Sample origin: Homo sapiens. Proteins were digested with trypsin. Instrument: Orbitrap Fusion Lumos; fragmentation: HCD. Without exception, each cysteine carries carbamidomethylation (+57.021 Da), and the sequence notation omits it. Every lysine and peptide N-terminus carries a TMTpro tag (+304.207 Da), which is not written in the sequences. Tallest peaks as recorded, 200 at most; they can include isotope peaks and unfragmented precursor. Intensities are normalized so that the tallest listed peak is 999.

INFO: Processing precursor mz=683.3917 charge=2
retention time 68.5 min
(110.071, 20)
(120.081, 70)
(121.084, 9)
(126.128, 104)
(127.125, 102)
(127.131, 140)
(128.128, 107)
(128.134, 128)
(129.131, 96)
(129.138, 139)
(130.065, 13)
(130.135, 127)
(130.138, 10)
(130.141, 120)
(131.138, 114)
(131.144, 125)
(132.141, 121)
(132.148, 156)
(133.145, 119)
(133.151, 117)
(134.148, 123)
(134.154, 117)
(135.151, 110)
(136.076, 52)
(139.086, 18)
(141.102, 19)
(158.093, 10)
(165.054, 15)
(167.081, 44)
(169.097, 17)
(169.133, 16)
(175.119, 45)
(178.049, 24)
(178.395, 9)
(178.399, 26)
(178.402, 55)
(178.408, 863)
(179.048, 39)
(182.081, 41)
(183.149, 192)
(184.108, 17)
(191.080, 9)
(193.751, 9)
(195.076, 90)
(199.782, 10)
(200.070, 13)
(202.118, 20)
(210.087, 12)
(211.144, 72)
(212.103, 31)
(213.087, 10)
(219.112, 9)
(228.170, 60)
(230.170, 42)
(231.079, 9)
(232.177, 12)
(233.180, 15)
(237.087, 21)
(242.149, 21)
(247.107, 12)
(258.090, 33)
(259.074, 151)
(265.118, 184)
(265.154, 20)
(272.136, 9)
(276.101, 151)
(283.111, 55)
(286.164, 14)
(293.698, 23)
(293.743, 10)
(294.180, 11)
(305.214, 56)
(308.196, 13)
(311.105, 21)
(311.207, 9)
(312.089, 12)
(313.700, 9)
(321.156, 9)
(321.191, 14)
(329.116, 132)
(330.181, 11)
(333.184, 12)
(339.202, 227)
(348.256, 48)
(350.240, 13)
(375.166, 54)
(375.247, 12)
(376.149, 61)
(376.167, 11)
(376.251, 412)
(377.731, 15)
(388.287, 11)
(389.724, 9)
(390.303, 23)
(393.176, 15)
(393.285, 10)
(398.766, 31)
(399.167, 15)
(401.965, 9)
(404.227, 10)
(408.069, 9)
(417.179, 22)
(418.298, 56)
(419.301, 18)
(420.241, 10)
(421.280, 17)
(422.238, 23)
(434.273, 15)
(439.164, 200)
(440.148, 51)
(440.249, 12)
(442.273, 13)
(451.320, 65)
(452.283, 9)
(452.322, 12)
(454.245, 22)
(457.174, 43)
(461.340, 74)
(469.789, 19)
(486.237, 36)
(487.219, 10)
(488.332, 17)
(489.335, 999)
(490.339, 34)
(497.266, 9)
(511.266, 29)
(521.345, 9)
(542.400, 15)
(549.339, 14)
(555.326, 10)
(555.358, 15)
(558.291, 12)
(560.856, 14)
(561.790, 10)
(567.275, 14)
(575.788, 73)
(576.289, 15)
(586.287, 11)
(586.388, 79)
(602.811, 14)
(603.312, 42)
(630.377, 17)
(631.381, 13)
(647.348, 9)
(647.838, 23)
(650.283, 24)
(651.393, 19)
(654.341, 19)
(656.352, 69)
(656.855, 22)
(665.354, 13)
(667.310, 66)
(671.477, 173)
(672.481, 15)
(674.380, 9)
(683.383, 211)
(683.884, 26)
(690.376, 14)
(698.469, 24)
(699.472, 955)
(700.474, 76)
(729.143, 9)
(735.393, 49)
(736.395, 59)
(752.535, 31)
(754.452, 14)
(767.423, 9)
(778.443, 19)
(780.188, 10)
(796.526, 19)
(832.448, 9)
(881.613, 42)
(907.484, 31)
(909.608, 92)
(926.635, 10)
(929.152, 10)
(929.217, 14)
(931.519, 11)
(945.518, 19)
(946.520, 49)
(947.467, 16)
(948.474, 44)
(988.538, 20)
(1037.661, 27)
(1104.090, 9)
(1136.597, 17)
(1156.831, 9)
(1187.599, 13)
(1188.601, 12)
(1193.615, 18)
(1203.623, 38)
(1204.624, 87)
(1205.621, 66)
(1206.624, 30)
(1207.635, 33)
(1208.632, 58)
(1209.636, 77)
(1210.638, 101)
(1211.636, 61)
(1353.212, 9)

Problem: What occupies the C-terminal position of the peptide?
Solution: Tyrosine [Y].

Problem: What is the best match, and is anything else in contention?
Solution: AIPLPIQM[+15.9949]Y
Estimated probability: 0.99

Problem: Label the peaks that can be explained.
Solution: 126.128 tag reporter; 127.125 tag reporter; 127.131 tag reporter; 128.128 tag reporter; 128.134 tag reporter; 129.131 tag reporter; 129.138 tag reporter; 130.135 tag reporter; 130.138 tag reporter; 130.141 tag reporter; 131.138 tag reporter; 131.144 tag reporter; 132.141 tag reporter; 132.148 tag reporter; 133.145 tag reporter; 133.151 tag reporter; 134.148 tag reporter; 134.154 tag reporter; 135.151 tag reporter; 136.076 imm(Y); 182.081 y1; 265.118 y2-CH4SO; 305.214 tag ion; 308.196 internal-PLP; 311.105 y2-H2O; 329.116 y2; 339.202 internal-PIQ; 348.256 a1; 376.251 b1; 393.176 y3-CH4SO; 421.280 internal-IPLP; 439.164 y3-H2O; 440.148 y3-NH3; 452.283 internal-LPIQ; 457.174 y3; 461.340 a2; 486.237 internal-PIQM[+15.9949]; 489.335 b2; 490.339 b2 isotope; 549.339 internal-PLPIQ; 586.388 b3; 603.312 y5-CH4SO; 650.283 y5-NH3; 651.393 precursor-CH4SO^2; 667.310 y5; 671.477 a4; 672.481 a4 isotope; 674.380 precursor-H2O^2; 699.472 b4; 700.474 b4 isotope; 796.526 b5; 881.613 a6; 909.608 b6; 1037.661 b7

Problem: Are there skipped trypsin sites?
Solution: No.

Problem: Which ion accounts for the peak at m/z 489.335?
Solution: It is b2 at m/z 489.335: the first 2 residues (AI), charge 1+.

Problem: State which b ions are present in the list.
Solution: b1, b2, b3, b4, b5, b6 and b7.